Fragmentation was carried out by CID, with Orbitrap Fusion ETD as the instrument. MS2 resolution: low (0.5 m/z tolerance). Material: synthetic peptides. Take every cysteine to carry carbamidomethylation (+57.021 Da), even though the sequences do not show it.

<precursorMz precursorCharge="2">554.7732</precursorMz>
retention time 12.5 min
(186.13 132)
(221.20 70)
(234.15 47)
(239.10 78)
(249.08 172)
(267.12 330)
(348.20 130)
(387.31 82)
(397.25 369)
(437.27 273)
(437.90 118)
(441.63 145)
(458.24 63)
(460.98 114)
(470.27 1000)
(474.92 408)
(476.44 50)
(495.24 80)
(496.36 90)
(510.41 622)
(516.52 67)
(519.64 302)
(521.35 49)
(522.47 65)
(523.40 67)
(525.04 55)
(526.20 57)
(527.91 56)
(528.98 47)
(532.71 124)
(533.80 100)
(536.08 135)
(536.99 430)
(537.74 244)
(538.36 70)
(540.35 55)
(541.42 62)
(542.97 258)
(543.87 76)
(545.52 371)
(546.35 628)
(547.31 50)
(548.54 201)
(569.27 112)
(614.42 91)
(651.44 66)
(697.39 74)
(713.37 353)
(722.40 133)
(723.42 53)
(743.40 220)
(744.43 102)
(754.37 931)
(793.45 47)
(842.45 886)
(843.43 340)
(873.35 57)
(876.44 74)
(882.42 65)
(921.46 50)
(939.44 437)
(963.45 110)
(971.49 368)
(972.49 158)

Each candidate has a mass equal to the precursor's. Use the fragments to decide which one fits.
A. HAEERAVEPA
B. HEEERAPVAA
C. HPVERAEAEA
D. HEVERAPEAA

D, sequence HEVERAPEAA. Matches among the b and y ions: 4 for A, 7 for B, 3 for C and 12 for D.

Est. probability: 0.99
Assignments: 239.10 -> a2, 249.08 -> b2-H2O, 267.12 -> b2, 348.20 -> b3-H2O, 387.31 -> y4, 458.24 -> y5, 474.92 -> b8++, 495.24 -> b4, 510.41 -> b9++, 545.52 -> p-H2O++, 614.42 -> y6, 651.44 -> b5, 722.40 -> b6, 723.42 -> b6 isotope, 743.40 -> y7, 744.43 -> y7 isotope, 842.45 -> y8, 843.43 -> y8 isotope, 971.49 -> y9, 972.49 -> y9 isotope